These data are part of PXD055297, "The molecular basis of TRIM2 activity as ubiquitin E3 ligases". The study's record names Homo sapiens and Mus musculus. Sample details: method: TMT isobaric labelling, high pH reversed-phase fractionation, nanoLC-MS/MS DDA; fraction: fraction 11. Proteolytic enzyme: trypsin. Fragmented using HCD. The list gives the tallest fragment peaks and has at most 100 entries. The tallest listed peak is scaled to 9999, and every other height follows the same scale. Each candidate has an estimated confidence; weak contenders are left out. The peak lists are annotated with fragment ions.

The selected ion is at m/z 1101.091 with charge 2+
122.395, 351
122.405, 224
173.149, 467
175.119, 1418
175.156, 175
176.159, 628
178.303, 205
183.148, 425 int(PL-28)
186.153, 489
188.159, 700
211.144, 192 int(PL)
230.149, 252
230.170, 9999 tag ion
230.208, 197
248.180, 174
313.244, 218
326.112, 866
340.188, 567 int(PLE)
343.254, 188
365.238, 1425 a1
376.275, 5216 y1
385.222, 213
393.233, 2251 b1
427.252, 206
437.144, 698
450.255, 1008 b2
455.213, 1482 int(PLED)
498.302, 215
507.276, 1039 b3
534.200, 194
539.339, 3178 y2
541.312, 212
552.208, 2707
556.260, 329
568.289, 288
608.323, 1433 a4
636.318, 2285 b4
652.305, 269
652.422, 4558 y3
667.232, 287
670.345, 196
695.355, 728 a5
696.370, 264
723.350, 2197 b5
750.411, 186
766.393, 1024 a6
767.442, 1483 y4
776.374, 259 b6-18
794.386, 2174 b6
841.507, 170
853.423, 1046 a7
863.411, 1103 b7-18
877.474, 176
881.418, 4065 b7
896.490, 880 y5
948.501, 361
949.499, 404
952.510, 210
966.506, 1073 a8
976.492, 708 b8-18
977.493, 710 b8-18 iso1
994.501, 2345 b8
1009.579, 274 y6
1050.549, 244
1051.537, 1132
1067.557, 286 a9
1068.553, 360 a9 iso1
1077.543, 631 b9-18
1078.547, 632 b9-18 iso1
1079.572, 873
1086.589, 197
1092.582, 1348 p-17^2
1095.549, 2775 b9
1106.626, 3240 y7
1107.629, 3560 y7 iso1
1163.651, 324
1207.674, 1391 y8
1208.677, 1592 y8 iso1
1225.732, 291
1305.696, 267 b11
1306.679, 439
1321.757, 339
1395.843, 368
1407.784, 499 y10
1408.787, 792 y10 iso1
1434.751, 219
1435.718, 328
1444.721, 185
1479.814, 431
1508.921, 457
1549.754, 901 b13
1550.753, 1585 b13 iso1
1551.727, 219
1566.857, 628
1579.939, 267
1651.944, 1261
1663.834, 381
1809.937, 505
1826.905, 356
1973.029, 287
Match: [TMT6plex]-YGGESASITPLEDLYK[TMT6plex]
Confidence in the match: confident
Modifications: a TMT 6/10/11-plex tag on the N-terminus and a TMT 6/10/11-plex tag on K16; Molecular formula: C94[13C]8H159N19[15N]2O32; Theoretical neutral mass: 2200.1669 Da; Intensity explained: 76%; Bond coverage: 15 of 15; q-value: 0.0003; Neutral mass: 2200.167 Da; Peptide ends: one end was not made by the enzyme